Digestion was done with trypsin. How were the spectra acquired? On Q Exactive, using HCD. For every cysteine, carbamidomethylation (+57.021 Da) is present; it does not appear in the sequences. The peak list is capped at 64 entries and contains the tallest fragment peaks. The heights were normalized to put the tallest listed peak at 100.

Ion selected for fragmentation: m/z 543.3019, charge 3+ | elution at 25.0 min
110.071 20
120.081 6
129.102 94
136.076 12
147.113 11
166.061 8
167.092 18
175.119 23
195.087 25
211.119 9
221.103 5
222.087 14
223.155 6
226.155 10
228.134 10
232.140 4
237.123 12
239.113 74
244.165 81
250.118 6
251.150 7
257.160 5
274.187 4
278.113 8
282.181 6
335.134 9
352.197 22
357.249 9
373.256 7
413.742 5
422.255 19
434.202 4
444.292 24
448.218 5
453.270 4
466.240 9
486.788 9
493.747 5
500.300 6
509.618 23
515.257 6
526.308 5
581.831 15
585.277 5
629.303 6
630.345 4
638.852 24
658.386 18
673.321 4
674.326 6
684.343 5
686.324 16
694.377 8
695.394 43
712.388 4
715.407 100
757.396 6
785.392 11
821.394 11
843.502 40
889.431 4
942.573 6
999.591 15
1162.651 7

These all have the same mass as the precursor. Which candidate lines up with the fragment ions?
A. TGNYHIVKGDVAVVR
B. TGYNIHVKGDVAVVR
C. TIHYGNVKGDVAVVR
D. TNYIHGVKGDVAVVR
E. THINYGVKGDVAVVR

THINYGVKGDVAVVR, candidate E. Looking at matched b and y ions, we get 11 for A, 11 for B, 14 for C, 14 for D and 21 for E.

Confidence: 99%
Peaks accounted for: immonium H (110.071); immonium Y (136.076); y1 (175.119); a2 (211.119); b2-18 (221.103); internal-HI-28 (223.155); internal-IN (228.134); b2 (239.113); internal-NY-28 (250.118); internal-HI (251.150); y2-17 (257.160); y2 (274.187); internal-NY (278.113); internal-NYG (335.134); b3 (352.197); y3 (373.256); y8-17^2+ (413.742); y8^2+ (422.255); internal-NYGV (434.202); y4 (444.292); internal-INYG (448.218); b4 (466.240); y10^2+ (500.300); y14^3+ (509.618); y11^2+ (581.831); b5 (629.303); y12-17^2+ (630.345); y12^2+ (638.852); y6 (658.386); b6 (686.324); y13^2+ (695.394); y7 (715.407); a7 (757.396); b7 (785.392); y8 (843.502); y9 (942.573); y10 (999.591); y11 (1162.651)